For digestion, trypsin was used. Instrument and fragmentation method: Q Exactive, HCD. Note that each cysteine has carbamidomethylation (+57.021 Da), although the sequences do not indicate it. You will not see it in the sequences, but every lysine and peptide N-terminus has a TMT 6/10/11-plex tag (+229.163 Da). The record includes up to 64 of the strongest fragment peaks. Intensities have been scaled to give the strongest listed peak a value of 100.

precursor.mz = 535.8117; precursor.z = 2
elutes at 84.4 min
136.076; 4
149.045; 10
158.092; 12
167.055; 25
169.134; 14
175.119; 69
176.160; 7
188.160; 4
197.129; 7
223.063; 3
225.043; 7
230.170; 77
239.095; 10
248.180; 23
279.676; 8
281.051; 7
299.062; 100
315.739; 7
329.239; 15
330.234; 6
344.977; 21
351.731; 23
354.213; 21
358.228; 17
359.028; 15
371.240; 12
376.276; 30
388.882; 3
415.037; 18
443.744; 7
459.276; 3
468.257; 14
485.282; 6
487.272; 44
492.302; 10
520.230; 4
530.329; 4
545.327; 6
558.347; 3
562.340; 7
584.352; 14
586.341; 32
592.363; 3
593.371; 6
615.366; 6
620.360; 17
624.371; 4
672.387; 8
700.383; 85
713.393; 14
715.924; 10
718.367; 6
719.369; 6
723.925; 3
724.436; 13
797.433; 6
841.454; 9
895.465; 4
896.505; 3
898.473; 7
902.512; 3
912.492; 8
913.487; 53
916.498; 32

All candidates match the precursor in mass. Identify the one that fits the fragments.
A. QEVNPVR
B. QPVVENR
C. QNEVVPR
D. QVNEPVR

It is A, QEVNPVR.

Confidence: 99%
Matched peaks: 175.119: y1, 371.240: y3, 485.282: y4, 584.352: y5, 713.393: y6, 358.228: b1, 487.272: b2, 586.341: b3, 700.383: b4, 797.433: b5, 896.505: b6, 158.092: y1-NH3, 354.213: y3-NH3, 468.257: y4-NH3, 330.234: a1, 459.276: a2, 558.347: a3, 672.387: a4, 230.170: tag ion